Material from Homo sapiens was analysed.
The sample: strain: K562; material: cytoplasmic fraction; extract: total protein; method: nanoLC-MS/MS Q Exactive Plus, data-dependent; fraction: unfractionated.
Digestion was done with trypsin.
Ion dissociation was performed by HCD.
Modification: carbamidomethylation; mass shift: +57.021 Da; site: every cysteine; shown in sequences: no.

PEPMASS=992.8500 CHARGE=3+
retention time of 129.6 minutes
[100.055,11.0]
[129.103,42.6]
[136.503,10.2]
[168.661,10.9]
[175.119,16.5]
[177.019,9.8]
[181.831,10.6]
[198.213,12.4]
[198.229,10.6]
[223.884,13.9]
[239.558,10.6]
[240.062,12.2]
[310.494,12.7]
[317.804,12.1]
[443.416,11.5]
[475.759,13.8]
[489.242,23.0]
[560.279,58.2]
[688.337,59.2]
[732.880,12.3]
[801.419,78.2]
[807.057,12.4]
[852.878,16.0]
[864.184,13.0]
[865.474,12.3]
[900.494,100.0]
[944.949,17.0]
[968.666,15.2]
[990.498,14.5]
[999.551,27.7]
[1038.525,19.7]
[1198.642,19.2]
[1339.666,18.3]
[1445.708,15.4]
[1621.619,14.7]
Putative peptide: ATKVGKDELFALEQSCAQVVLQAANER isolated at M+1, 90%
Modifications: only the fixed ones
Formula: C127H211N37O43S
Bonds covered: 9 of 26
Observed mass: 2975.528 Da (M+1 peak)
Annotated peaks:
175.12: y(1)
489.24: y(4)
560.28: y(5)
688.34: y(6)
801.42: y(7)
900.49: y(8)
999.55: y(9)
1038.53: b(19) 2+
1198.64: y(11)
1445.71: y(13)